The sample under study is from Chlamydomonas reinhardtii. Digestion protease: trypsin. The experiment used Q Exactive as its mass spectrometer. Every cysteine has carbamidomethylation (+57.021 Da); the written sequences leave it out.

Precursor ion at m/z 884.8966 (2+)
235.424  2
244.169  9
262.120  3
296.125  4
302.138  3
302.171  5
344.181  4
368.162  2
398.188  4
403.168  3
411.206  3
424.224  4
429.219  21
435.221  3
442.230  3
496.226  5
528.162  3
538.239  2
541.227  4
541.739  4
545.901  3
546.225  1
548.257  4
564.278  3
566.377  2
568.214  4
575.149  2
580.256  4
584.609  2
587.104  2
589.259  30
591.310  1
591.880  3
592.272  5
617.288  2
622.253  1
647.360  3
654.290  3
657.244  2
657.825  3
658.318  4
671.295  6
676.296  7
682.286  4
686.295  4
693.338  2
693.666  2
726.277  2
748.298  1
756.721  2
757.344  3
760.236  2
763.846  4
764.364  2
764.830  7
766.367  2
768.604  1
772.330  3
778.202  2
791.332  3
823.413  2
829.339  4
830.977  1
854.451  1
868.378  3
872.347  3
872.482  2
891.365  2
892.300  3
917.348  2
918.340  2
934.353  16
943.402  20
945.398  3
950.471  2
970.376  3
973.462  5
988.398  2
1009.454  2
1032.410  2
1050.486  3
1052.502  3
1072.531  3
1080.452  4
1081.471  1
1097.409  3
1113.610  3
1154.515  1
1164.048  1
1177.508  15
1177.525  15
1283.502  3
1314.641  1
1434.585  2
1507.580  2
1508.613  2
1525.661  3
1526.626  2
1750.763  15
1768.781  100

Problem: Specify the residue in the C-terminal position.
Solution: K = lysine.

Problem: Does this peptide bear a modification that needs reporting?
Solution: No modification to report.

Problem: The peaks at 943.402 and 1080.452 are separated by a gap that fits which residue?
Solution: The step is 137.050; histidine (H) has residue mass 137.059 and matches it.

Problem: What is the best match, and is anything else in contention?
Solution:
  EIWYPHGGFYCDPK (confident, 99%)

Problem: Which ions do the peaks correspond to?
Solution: [(244.169, "y2"), (262.120, "GGF internal"), (368.162, "GFY internal"), (411.206, "b3-H2O"), (429.219, "b3"), (496.226, "PHGGF internal"), (564.278, "a4"), (580.256, "y10-H2O²⁺"), (589.259, "y10²⁺"), (592.272, "b4"), (682.286, "y5"), (829.339, "y6"), (868.378, "y7-H2O"), (943.402, "y8"), (1080.452, "y9"), (1177.508, "y10"), (1507.580, "b12-H2O"), (1508.613, "y12-H2O"), (1526.626, "y12"), (1768.781, "prec")]

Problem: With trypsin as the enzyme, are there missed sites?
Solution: Missed sites: 0.

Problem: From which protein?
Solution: Uncharacterized protein (CHLRE_17g725400v5, A8J6N0), residues 36 to 49.

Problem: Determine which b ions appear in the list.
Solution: b3 and b4.

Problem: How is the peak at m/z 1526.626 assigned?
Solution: m/z 1526.626 is identified as y12, representing the last 12 residues (WYPHGGFYCDPK), charge 1+.